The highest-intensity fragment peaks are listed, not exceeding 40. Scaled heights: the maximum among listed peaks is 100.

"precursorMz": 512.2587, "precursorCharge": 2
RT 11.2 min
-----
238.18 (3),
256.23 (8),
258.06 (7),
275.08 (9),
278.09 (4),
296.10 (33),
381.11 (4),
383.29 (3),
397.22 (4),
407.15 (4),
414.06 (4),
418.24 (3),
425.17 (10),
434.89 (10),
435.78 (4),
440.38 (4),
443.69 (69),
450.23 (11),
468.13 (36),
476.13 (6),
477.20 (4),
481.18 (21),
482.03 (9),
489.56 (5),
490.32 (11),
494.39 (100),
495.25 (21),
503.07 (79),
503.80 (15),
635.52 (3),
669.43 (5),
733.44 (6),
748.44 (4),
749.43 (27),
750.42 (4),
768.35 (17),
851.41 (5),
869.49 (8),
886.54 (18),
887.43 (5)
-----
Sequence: unidentified
Measured neutral mass: 1022.503 Da

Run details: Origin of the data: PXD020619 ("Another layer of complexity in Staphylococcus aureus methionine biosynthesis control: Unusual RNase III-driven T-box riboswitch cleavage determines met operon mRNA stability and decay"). Organism(s): Staphylococcus aureus subsp. aureus str. Newman. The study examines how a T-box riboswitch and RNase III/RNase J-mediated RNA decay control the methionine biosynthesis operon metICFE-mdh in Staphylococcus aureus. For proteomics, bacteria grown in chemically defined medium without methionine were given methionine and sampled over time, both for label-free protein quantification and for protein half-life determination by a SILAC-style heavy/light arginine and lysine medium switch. Digestion protease: trypsin. For these spectra the fragmentation method was CID. Low-resolution MS/MS; allow 0.5 m/z on fragment masses.